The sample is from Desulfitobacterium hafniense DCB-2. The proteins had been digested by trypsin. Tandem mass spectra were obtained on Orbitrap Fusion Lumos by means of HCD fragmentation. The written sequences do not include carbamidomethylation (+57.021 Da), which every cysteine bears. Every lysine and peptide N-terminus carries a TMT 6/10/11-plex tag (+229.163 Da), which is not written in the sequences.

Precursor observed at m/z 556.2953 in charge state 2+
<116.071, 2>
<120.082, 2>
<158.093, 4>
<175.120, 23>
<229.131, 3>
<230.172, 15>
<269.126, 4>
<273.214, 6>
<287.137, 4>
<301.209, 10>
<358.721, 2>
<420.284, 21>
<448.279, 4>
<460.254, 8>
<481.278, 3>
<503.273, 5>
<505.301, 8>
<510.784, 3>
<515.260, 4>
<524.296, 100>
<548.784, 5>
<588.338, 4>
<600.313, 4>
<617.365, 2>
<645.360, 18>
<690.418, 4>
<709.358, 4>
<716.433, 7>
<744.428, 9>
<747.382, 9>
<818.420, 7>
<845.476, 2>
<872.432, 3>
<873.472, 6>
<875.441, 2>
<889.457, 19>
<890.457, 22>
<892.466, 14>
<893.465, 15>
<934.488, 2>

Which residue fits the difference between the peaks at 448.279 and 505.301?
Measured gap 57.022 versus residue mass 57.021: a match to glycine (G).

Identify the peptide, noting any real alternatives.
{"AFGM(ox)GVER": "99%"}

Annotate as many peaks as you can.
- y1, 175.120
- y4, 460.254
- b1, 301.209
- b2, 448.279
- b3, 505.301
- b5, 709.358
- y1-17, 158.093
- y2-17, 287.137
- y6-64, 600.313
- y7-64, 747.382
- b4-64, 588.338
- b5-64, 645.360
- b6-64, 744.428
- b7-64, 873.472
- a1, 273.214
- a2, 420.284
- prec-64^2, 524.296
- F immonium, 120.082
- tag ion, 230.172

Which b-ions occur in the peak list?
b1, b2, b3 and b5.